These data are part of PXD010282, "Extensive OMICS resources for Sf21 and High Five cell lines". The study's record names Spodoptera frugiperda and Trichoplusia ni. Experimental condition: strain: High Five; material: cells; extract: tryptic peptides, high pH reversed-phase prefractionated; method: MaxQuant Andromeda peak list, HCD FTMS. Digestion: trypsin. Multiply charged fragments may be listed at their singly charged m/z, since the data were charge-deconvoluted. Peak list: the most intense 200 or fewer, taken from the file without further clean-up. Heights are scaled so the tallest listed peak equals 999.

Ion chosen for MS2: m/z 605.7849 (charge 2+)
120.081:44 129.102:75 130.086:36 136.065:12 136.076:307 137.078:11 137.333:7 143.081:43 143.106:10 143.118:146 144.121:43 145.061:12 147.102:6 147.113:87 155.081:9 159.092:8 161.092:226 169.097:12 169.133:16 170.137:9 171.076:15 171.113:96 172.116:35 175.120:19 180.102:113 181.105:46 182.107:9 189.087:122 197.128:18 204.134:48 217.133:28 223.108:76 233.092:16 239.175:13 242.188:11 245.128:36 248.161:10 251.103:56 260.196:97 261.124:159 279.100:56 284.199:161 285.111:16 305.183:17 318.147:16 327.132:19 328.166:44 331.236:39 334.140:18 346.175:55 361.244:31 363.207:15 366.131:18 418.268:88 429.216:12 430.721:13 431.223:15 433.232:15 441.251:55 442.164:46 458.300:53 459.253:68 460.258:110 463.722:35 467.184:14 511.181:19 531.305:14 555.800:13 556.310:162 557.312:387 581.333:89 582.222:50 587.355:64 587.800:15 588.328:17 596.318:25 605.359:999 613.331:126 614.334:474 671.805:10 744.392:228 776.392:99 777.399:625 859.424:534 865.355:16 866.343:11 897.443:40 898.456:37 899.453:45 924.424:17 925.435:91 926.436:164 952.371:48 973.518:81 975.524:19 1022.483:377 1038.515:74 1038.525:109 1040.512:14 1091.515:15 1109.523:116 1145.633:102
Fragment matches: 147.113: y1, 260.196: y2, 331.236: y3, 418.268: y4, 581.333: y5, 744.392: y6, 859.424: y7, 1022.483: y8, 1109.523: y9, 189.087: b2, 467.184: b4, 129.102: y1-H2O, 130.086: y1-NH3, 242.188: y2-H2O, 1091.515: y9-H2O, 171.076: b2-H2O, 334.140: b3-H2O, 161.092: a2, 366.131: internal SYD, 442.164: internal YDY, 136.076: Y immonium, 137.078: Y immonium isotope
Candidate: TSYDYYSALK
Assignment confidence: near certain, 99%
Molecular formula: C56H79N11O19
Calculated monoisotopic mass: 1209.5554 Da
Precursor error: -0.1 ppm
Intensity explained: 30%
Bonds covered: 9 of 9
From protein: NPC intracellular cholesterol transporter 1 isoform X1 (LOC113497190, A0A7E5VWB4)
Residues: 1081-1090
Precursor neutral mass: 1209.555 Da